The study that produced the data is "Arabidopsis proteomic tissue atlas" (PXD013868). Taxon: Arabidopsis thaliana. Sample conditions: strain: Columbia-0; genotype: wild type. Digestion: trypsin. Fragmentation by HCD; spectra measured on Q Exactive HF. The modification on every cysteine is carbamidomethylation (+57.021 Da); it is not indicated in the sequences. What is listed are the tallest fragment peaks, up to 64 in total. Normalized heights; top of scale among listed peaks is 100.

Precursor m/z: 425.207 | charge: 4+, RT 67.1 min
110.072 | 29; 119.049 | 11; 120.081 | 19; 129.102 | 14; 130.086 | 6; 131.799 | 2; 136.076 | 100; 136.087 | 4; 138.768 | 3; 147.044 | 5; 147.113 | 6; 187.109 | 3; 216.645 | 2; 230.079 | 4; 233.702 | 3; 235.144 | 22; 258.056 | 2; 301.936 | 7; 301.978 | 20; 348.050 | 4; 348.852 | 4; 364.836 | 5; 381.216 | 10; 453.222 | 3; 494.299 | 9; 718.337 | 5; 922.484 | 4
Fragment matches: 147.113 -> y1+ +K | 381.216 -> y3+ +SF | 494.299 -> y4+ +L | 922.484 -> y7+ +QYH | 718.337 -> y11++ | 129.102 -> y1-H2O+ | 130.086 -> y1-NH3+ | 235.144 -> a2+ | 230.079 -> int(DN) | 110.072 -> H immonium | 120.081 -> F immonium | 136.076 -> Y immonium
Peptide call: YVDNFHQYHLSFK (90%)
Modified residues: none
Bond coverage: 5 of 12
Protein: Non-specific phospholipase C3 (NPC3, Q9SRQ6)
Residues: 222-234
Taxon: Arabidopsis thaliana
Neutral mass: 1696.799 Da
Order not fixed by the main ion series: Y1-V2, D3-H6, Q7-H9, S11-F12